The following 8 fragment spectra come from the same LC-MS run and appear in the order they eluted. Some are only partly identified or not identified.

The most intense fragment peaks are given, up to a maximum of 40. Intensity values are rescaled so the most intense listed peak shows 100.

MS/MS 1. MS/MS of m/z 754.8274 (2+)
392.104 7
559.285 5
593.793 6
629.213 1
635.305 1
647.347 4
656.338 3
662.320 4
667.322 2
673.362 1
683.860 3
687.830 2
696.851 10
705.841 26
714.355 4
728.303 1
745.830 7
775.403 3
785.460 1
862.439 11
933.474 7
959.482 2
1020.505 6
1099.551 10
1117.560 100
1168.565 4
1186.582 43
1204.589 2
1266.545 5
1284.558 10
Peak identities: 559.285: y11++ | 593.793: y12-H3PO4++ | 629.213: b6-H2O | 647.347: y6 | 662.320: y13-H3PO4++ | 705.841: precursor-H3PO4++ | 745.830: precursor-H2O++ | 775.403: y7 | 862.439: y8 | 933.474: y9 | 1020.505: y10 | 1099.551: y11-H2O | 1117.560: y11 | 1186.582: y12-H3PO4 | 1266.545: y12-H2O | 1284.558: y12
Call: SHS(+79.97)PSASQSGSQLR, probability 0.99
Error: -0.9 ppm | Explained intensity: 85% | From protein: LIM domain only protein 7 (LMO7, Q8WWI1) | Residues: 1591-1604 | Taxon: Homo sapiens | Precursor neutral mass: 1507.640 Da

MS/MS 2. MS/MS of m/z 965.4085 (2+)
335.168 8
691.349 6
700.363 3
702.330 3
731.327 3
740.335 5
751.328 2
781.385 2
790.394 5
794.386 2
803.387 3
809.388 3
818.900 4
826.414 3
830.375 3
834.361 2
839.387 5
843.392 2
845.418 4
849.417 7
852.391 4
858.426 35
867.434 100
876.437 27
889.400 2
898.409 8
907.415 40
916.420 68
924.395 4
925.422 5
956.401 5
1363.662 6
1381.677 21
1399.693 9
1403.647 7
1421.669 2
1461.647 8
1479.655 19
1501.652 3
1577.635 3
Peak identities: 335.168: b4-H2O | 700.363: y7-H3PO4 | 740.335: y15-H3PO4++ | 751.328: b16-H3PO4++ | 781.385: a9 | 809.388: b9 | 839.387: y17-H3PO4++ | 916.420: precursor-H3PO4++ | 924.395: y9-H3PO4 | 956.401: precursor-H2O++ | 1479.655: y15-H3PO4 | 1501.652: b16-H3PO4 | 1577.635: y15
Call: PGPTPSGTNVGS(+79.97)SGRS(+79.97)PSK, probability 0.40 / PGPTPSGTNVGSS(+79.97)GRS(+79.97)PSK, probability 0.15 / PGPTPS(+79.97)GTNVGSSGRS(+79.97)PSK, probability 0.05 / PGPTPSGTNVGS(+79.97)S(+79.97)GRSPSK, probability 0.05
Precursor neutral mass: 1928.802 Da

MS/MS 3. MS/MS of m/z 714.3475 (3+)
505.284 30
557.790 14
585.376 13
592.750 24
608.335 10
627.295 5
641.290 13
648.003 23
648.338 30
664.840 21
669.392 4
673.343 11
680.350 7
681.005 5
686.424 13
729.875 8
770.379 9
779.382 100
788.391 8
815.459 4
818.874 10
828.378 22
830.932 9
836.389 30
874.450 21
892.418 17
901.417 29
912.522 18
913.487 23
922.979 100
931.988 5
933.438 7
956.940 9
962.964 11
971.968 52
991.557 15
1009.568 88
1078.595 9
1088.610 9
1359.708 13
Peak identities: 505.284: y9++ | 585.376: y5 | 608.335: y11-H3PO4++ | 669.392: y6-NH3 | 680.350: y13-H3PO4++ | 686.424: y6 | 729.875: y14-H3PO4++ | 815.459: y7 | 830.932: y16-H3PO4++ | 874.450: y17-H3PO4++ | 912.522: y8 | 922.979: y18-H3PO4++ | 933.438: b18++ | 962.964: y18-H2O++ | 971.968: y18++ | 991.557: y9-H2O | 1009.568: y9 | 1078.595: y10-H3PO4 | 1359.708: y13-H3PO4
Call: TPPSTTVGSHS(+79.97)PPETPVLTR, probability 0.95
Error: +0.2 ppm | Explained intensity: 51% | From protein: MYND-type zinc finger-containing chromatin reader ZMYND8 (ZMYND8, Q9ULU4) | Residues: 746-765 | Taxon: Homo sapiens | Precursor neutral mass: 2140.021 Da

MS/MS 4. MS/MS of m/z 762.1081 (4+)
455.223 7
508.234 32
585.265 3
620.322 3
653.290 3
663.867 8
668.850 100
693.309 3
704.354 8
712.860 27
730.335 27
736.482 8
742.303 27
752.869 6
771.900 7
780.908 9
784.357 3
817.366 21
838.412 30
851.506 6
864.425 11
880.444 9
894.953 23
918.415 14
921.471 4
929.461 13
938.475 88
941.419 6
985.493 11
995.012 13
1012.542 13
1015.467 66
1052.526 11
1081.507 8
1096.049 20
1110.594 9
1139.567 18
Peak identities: 455.223: b5-H3PO4 | 771.900: y12-H2O++ | 780.908: y12++ | 838.412: y13++ | 894.953: y14++ | 929.461: y15-H2O++ | 938.475: y15++ | 995.012: y16++ | 1012.542: y8 | 1052.526: y17++ | 1096.049: y18++ | 1139.567: y19++
Call: TGS(+79.97)NISGASSDISLDEQYKHQLEETKK, probability 0.40 / T(+79.97)GSNISGASSDISLDEQYKHQLEETKK, probability 0.30 / TGSNIS(+79.97)GASSDISLDEQYKHQLEETKK, probability 0.15
From protein: Oxysterol-binding protein 1 (OSBP, P22059) | Residues: 377-403 | Taxon: Homo sapiens | Precursor neutral mass: 3044.403 Da

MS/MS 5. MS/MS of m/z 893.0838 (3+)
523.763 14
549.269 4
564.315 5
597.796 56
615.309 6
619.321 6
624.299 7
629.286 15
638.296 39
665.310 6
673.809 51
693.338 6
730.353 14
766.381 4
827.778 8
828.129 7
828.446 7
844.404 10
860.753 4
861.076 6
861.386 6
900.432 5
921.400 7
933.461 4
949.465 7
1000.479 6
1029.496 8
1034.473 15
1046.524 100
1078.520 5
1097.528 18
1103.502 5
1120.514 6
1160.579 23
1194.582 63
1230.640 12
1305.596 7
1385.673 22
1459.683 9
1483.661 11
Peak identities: 549.269: y9++ | 597.796: y10++ | 693.338: b15-H3PO4++ | 766.381: y6 | 1000.479: y8 | 1097.528: y9 | 1194.582: y10 | 1385.673: b15-H3PO4 | 1483.661: b15
Call: LGHPEALSAGTGS(+79.97)PQPPSFTYAQQR, probability 0.65 / LGHPEALS(+79.97)AGTGSPQPPSFTYAQQR, probability 0.15 / LGHPEALSAGT(+79.97)GSPQPPSFTYAQQR, probability 0.10
From protein: Zyxin (ZYX, Q15942) | Residues: 296-320 | Taxon: Homo sapiens | Precursor neutral mass: 2676.230 Da

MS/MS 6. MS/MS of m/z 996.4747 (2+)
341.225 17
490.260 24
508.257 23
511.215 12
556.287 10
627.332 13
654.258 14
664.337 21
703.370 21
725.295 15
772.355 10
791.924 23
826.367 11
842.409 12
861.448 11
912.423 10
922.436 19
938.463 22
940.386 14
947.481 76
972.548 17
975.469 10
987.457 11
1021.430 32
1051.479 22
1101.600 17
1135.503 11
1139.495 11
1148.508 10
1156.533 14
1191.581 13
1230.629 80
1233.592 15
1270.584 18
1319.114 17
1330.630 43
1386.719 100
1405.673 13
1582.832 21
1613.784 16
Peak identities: 490.260: y5 | 664.337: b9-H3PO4 | 703.370: y7 | 791.924: y16++ | 947.481: precursor-H3PO4++ | 972.548: y10 | 1230.629: y12 | 1386.719: y14 | 1582.832: y16
Call: GAGGS(+79.97)PVGVEEGLVNVGTGQK, probability 0.90
Error: -0.6 ppm | Explained intensity: 44% | From protein: Retinoic acid-induced protein 1 (RAI1, Q7Z5J4) | Residues: 1370-1390 | Taxon: Homo sapiens | Precursor neutral mass: 1990.935 Da

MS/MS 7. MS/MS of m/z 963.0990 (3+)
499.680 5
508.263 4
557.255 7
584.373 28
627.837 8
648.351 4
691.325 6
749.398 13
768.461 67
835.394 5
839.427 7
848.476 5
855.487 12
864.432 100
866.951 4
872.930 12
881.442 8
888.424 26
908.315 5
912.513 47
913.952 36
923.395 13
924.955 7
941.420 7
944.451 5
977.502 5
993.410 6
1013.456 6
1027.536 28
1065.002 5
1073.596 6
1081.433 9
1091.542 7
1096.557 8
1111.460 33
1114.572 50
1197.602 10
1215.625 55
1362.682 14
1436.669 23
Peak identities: 584.373: y6 | 768.461: y8 | 855.487: y9 | 872.930: y18-NH3++ | 881.442: y18++ | 908.315: b8-H2O | 912.513: y10 | 924.955: y19++ | 941.420: b9-H3PO4 | 1027.536: y11 | 1065.002: y22-NH3++ | 1096.557: y12-H2O | 1114.572: y12 | 1197.602: y13-H2O | 1215.625: y13 | 1362.682: y14
Call: MQNNSS(+79.97)PSISPNTSFTSDGSPSPLGGIK, probability 0.50 / MQNNS(+79.97)SPSISPNTSFTSDGSPSPLGGIK, probability 0.15 / MQNNSSPSIS(+79.97)PNTSFTSDGSPSPLGGIK, probability 0.10 / MQNNSSPS(+79.97)ISPNTSFTSDGSPSPLGGIK, probability 0.10
From protein: 5'-3' exoribonuclease 2 (XRN2, Q9H0D6) | Residues: 466-493 | Taxon: Homo sapiens | Precursor neutral mass: 2886.275 Da

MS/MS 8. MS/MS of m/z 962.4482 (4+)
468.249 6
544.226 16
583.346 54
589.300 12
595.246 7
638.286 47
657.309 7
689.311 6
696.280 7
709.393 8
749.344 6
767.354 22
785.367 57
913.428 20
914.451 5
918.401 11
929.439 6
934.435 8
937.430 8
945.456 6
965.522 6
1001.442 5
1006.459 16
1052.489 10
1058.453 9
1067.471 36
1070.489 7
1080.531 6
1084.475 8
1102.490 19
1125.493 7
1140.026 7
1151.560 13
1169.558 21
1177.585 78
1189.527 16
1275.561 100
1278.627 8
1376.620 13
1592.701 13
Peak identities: 468.249: int. PPSSV | 544.226: int. PSTEE | 583.346: y5 | 589.300: y12-H3PO4++ | 638.286: y12++ | 657.309: int. PSTEEI | 709.393: y7-H3PO4 | 767.354: b8-H2O | 785.367: b8 | 918.401: y8-NH3 | 1006.459: y9 | 1052.489: b11-H2O | 1070.489: b11 | 1080.531: y11-H3PO4 | 1140.026: y22-H3PO4++ | 1151.560: b12-H2O | 1169.558: b12 | 1177.585: y12-H3PO4 | 1275.561: y12 | 1278.627: y13-H3PO4 | 1376.620: y13 | 1592.701: y15
Call: TDTPPSSVPTSVISTPSTEEIQSETPGDAQGS(+79.97)PPELK, probability 0.90
Error: +0.5 ppm | Explained intensity: 74% | From protein: Chromatin assembly factor 1 subunit B (CHAF1B, Q13112) | Residues: 507-543 | Taxon: Homo sapiens | Precursor neutral mass: 3845.764 Da

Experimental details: The biological source of the sample is Homo sapiens. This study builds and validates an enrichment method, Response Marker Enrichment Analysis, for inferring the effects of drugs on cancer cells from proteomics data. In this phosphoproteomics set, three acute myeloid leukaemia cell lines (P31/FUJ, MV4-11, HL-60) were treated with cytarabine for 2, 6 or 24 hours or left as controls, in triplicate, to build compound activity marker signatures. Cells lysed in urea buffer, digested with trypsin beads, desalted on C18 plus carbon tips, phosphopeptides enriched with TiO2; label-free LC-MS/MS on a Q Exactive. The sample: strain: P31/FUJ; material: acute myeloid leukaemia cell line cells; health: acute myeloid leukaemia; extract: phosphopeptide enrichment (TiO2). Proteins were proteolysed with trypsin. Instrument: Q Exactive.